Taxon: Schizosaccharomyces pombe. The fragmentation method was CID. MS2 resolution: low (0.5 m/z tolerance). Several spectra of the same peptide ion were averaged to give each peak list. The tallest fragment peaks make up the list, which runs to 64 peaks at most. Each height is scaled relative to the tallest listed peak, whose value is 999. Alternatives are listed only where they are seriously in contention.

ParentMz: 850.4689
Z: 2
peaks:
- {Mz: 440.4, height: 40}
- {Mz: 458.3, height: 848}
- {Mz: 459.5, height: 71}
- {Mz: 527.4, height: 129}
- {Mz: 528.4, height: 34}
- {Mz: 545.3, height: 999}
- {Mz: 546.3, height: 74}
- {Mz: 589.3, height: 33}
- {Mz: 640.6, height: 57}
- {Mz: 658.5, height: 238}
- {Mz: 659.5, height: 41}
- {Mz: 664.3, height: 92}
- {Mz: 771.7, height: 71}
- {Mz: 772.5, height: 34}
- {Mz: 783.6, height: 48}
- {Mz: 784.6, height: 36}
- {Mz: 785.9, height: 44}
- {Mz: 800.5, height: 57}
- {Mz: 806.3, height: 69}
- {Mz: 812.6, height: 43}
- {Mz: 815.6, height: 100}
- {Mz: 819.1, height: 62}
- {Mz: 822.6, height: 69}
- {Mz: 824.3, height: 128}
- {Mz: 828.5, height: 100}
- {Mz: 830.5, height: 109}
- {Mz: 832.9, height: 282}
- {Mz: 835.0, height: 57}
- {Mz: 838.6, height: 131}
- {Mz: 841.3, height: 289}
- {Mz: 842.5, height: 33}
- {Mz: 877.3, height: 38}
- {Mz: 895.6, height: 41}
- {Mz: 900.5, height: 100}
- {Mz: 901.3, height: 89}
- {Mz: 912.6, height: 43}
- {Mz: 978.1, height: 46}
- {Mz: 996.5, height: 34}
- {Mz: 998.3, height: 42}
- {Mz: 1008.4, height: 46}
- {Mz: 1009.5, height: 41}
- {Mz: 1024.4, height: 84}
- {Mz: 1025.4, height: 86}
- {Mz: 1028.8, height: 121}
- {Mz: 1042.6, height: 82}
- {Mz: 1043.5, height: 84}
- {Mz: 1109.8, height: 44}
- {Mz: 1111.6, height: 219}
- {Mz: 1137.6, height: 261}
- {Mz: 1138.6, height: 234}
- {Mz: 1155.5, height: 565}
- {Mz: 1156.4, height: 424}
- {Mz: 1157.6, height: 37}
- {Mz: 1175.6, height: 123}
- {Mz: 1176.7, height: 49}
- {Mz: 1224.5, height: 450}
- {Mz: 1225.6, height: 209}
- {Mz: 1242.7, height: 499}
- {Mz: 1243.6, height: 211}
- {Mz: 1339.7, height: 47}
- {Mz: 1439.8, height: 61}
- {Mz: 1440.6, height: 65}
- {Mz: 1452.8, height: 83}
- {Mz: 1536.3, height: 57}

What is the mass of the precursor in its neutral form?
Applying (m/z − 1.00728) × 2 yields 1698.923 Da.

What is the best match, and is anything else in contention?
1) LFTYFQEILSPLTK (confidence 0.99)

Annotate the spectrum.
y4 at 458.3, y5 at 545.3, y6 at 658.5, y8 at 900.5, y9 at 1028.8, y10 at 1175.6, y12 at 1439.8, b6 at 800.5, b8 at 1042.6, b9 at 1155.5, b10 at 1242.7, b11 at 1339.7, b12 at 1452.8, y4-H2O at 440.4, y5-H2O at 527.4, b7-NH3 at 912.6, b8-H2O at 1024.4, b8-NH3 at 1025.4, b9-H2O at 1137.6, b10-H2O at 1224.5, precursor-H2O²⁺ at 841.3, y5+i at 546.3, y6+i at 659.5, b9+i at 1156.4, y10+i at 1176.7, b10+i at 1243.6

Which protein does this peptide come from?
Origin recognition complex subunit 6 (orc6, O74796), residues 85 to 98.

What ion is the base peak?
The ion y5 accounts for m/z 545.3: the last 5 residues (SPLTK), charge 1+.

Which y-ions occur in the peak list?
y4, y5, y6, y8, y9, y10 and y12.

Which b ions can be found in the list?
b6, b8, b9, b10, b11 and b12.